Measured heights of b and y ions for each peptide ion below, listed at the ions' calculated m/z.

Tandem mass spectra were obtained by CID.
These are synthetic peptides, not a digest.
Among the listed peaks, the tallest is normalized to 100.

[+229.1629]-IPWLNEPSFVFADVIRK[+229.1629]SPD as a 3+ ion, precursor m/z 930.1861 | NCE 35
[343.254,71] (b1)
[522.324,71] (y7++)
[675.387,14] (y4)
[739.470,29] (b4)
[853.513,86] (b5)
[904.001,100] (y14++)
[968.523,43] (y15++)
[982.556,57] (b6)
[1025.544,57] (y16++)
[1043.641,43] (y7)
[1082.086,100] (y17++)
[1158.668,14] (y8)
[1166.641,43] (b8)
[1175.126,29] (y18++)
[1223.652,29] (y19++)
[1376.774,14] (y10)
[1806.995,14] (y14)

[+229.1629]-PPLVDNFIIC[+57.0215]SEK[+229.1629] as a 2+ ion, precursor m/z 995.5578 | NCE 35
[376.276,17] (y1)
[489.778,2] (y6++)
[505.318,7] (y2)
[537.360,15] (b3)
[592.350,13] (y3)
[636.428,22] (b4)
[751.455,90] (b5)
[752.381,41] (y4)
[783.924,1] (y11++)
[865.465,35] (y5)
[978.549,17] (y6)
[1012.567,14] (b7)
[1125.618,34] (y7)
[1238.735,30] (b9)
[1239.661,100] (y8)
[1354.687,36] (y9)
[1398.765,8] (b10)
[1453.756,14] (y10)
[1485.797,4] (b11)
[1566.840,3] (y11)
[1614.840,13] (b12)
[1663.893,23] (y12)

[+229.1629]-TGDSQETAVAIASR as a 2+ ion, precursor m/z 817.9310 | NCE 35
[331.218,4] (b1)
[333.188,3] (y3)
[388.239,4] (b2)
[446.272,2] (y4)
[459.256,2] (y9++)
[503.266,81] (b3)
[517.309,8] (y5)
[590.298,5] (b4)
[616.378,4] (y6)
[687.415,6] (y7)
[718.357,10] (b5)
[788.462,20] (y8)
[847.399,15] (b6)
[917.505,9] (y9)
[948.447,6] (b7)
[1019.484,14] (b8)
[1045.564,8] (y10)
[1118.553,16] (b9)
[1132.596,100] (y11)
[1189.590,16] (b10)
[1247.623,4] (y12)
[1302.674,9] (b11)
[1304.644,13] (y13)
[1373.711,3] (b12)
[1460.743,5] (b13)